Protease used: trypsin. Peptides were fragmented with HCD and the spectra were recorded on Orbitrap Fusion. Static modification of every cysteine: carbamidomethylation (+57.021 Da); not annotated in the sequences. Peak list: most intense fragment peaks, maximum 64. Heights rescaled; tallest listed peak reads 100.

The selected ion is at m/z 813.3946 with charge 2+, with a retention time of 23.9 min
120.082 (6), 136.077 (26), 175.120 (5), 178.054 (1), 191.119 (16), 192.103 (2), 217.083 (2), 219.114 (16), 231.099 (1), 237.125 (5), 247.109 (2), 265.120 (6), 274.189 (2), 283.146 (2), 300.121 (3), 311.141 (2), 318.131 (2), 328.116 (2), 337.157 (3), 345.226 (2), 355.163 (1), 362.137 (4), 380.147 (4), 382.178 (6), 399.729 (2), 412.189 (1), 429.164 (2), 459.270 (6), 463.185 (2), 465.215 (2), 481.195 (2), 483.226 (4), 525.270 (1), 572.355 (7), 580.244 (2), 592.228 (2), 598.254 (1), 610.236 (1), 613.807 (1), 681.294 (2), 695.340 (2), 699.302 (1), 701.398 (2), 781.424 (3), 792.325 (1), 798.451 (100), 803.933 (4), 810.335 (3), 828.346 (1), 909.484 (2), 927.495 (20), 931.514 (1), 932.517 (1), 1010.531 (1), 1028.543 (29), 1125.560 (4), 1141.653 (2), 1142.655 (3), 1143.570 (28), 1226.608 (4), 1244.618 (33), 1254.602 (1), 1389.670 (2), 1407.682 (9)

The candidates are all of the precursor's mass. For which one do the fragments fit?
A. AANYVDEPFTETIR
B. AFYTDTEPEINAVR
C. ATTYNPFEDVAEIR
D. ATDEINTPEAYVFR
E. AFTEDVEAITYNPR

AFYTDTEPEINAVR, choice B.

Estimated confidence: confident
Explained peaks:
- 120.082: immonium F
- 136.077: immonium Y
- 175.120: y1
- 191.119: a2
- 217.083: internal-TD
- 219.114: b2
- 231.099: internal-TE
- 237.125: internal-YT-28
- 247.109: internal-YT-18
- 265.120: internal-YT
- 274.189: y2
- 283.146: internal-FY-28
- 300.121: internal-TDT-18
- 311.141: internal-FY
- 318.131: internal-TDT
- 345.226: y3
- 362.137: internal-YTD-18
- 380.147: internal-YTD
- 382.178: b3
- 399.729: y7^2
- 412.189: internal-FYT
- 459.270: y4
- 465.215: b4-18
- 481.195: internal-YTDT
- 483.226: b4
- 525.270: internal-PEINA
- 572.355: y5
- 580.244: b5-18
- 598.254: b5
- 613.807: y11-18^2
- 681.294: b6-18
- 695.340: y12-18^2
- 699.302: b6
- 701.398: y6
- 781.424: y7-17
- 798.451: y7
- 810.335: b7-18
- 828.346: b7
- 909.484: y8-18
- 927.495: y8
- 1010.531: y9-18
- 1028.543: y9
- 1125.560: y10-18
- 1143.570: y10
- 1226.608: y11-18
- 1244.618: y11
- 1389.670: y12-18
- 1407.682: y12